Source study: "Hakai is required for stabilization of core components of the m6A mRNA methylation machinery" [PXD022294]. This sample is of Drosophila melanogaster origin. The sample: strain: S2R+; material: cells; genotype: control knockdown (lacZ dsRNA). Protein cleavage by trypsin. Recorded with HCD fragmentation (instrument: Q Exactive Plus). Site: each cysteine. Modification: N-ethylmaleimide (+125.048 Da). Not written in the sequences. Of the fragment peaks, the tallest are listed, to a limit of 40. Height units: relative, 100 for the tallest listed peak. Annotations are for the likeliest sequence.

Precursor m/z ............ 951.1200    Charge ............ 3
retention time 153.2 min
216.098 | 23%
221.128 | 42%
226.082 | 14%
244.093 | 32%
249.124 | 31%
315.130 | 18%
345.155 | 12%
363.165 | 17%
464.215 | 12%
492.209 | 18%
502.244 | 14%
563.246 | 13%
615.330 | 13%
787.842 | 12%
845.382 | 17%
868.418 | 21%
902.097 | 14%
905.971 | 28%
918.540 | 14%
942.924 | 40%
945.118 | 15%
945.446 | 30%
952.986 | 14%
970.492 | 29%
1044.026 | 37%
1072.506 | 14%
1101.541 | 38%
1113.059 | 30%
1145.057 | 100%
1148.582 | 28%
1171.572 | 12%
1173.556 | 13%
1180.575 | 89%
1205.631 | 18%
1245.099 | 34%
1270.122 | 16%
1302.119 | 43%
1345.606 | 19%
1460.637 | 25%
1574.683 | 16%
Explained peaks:
- 216.098: int(TN)
- 221.128: a2
- 226.082: int(NE-H2O)
- 244.093: int(NE)
- 249.124: b2
- 315.130: int(NEA)
- 345.155: b3-H2O
- 363.165: b3
- 464.215: a4
- 492.209: b4
- 563.246: b5
- 868.418: y23+++
- 902.097: y24+++
- 905.971: y16++
- 918.540: y8
- 945.118: precursor-H2O+++
- 945.446: precursor-NH3+++
- 970.492: y17++
- 1044.026: y18++
- 1101.541: y19++
- 1113.059: y20-CH4SO++
- 1145.057: y20++
- 1148.582: y21-CH4SO++
- 1171.572: y21-H2O++
- 1180.575: y21++
- 1245.099: y22++
- 1270.122: y23-CH4SO++
- 1302.119: y23++
ID: FTNEASDFEGQYVKDSDKQIM(+15.99)AALK (prob. 90%)
Formula: C124H191N31O44S
Monoisotopic mass: 2850.3382 Da
Mass error: -0.0 ppm
Cleavages seen: 10 of 24
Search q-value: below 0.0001
Protein match: Isoleucine--tRNA ligase, cytoplasmic (IleRS, Q8MSW0)
Species: Drosophila melanogaster
Residues the ladder does not order: G10-D17, K18-K25